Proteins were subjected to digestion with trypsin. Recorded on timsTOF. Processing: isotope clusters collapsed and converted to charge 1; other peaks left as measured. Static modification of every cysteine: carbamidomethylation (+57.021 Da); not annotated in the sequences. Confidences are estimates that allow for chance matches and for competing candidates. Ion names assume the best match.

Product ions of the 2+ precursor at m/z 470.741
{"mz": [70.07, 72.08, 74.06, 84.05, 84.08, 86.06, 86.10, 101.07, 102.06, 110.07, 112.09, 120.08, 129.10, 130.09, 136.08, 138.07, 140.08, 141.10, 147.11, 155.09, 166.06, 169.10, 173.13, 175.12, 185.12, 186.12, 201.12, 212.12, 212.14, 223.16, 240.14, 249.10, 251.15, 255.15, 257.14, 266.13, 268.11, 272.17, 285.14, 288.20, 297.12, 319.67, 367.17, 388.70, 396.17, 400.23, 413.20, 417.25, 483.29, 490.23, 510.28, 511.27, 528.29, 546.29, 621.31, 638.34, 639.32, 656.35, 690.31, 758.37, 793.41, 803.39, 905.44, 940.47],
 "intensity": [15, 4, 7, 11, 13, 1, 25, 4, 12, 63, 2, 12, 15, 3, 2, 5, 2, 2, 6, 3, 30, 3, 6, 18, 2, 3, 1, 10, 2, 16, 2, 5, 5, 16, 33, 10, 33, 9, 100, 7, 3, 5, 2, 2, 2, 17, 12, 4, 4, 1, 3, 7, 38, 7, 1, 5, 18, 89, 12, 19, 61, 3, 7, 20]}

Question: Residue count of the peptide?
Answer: Residues: 8.

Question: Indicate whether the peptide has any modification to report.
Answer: Nope.

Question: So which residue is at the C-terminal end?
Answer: Arginine [R].

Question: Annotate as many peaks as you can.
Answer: 175.12 = y1 | 272.17 = y2 | 400.23 = y4 | 528.29 = y5 | 656.35 = y6 | 793.41 = y7 | 285.14 = b2 | 413.20 = b3 | 255.15 = y2-NH3 | 511.27 = y5-NH3 | 639.32 = y6-NH3 | 388.70 = y7-NH3++ | 396.17 = b3-NH3 | 257.14 = a2 | 141.10 = internal-AP-CO | 169.10 = internal-AP | 266.13 = internal-HQ | 70.07 = immonium P | 84.05 = immonium Q-NH3 | 101.07 = immonium Q | 110.07 = immonium H | 112.09 = immonium R-NH3 | 120.08 = immonium F

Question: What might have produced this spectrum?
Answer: FHQQGAPR - 99%

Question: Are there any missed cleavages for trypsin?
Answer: No site was missed.

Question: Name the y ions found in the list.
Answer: y1, y2, y4, y5, y6 and y7.

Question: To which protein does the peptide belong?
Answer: Lamin-B1 (Lmnb1, P14733), residues 572 to 579.